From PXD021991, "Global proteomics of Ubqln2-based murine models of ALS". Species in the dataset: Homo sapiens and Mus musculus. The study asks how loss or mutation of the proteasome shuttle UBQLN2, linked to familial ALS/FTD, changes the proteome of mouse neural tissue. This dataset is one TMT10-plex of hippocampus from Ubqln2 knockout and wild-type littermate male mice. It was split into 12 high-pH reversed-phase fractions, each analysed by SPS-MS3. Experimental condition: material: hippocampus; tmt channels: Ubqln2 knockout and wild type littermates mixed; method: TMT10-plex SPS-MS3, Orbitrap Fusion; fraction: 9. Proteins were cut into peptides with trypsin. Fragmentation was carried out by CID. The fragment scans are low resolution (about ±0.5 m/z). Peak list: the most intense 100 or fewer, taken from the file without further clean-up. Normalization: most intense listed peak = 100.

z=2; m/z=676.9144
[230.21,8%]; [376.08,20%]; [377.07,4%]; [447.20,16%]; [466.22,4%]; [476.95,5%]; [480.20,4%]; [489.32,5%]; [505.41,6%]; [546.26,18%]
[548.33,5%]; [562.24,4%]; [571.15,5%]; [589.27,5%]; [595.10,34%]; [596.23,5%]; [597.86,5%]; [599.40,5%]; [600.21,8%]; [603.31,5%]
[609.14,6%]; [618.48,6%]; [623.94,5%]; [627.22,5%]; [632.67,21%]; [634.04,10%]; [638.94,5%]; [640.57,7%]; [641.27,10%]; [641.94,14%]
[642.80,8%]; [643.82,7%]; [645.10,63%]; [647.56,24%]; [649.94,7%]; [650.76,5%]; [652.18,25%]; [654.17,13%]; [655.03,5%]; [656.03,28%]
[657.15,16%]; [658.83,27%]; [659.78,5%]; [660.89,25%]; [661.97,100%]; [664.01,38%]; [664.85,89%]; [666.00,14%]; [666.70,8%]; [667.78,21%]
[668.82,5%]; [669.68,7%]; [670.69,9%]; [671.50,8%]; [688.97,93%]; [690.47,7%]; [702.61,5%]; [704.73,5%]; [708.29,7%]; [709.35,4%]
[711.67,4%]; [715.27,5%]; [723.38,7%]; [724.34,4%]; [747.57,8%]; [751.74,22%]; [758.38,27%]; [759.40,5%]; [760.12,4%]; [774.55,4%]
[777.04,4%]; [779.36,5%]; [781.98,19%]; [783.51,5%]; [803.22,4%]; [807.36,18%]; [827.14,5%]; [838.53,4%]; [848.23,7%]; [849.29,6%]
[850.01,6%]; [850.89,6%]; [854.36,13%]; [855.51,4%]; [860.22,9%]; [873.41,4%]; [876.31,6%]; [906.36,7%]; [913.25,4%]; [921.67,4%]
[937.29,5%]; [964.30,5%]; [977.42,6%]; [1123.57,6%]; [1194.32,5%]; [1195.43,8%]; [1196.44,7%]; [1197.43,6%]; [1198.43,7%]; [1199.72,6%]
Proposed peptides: {"[+229.1629]-SYN[+0.9840]LVVAK[+229.1629]": "95%"}
Elemental formula: C57[13C]8H107N11[15N]2O17; Calculated monoisotopic mass: 1351.8117 Da; Precursor error: +1.9 ppm; Intensity explained: 16%; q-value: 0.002; Organism: Mus musculus; Precursor neutral mass: 1351.814 Da; Residues the ladder does not order: S1-Y2
Marked peaks: 376.08 (y1) | 377.07 (y1 iso1) | 447.20 (y2) | 480.20 (b2) | 546.26 (y3) | 595.10 (b3) | 596.23 (b3 iso1) | 667.78 (precursor-18^2+) | 708.29 (b4) | 758.38 (y5) | 759.40 (y5 iso1) | 779.36 (a5) | 807.36 (b5) | 873.41 (y6) | 906.36 (b6) | 977.42 (b7)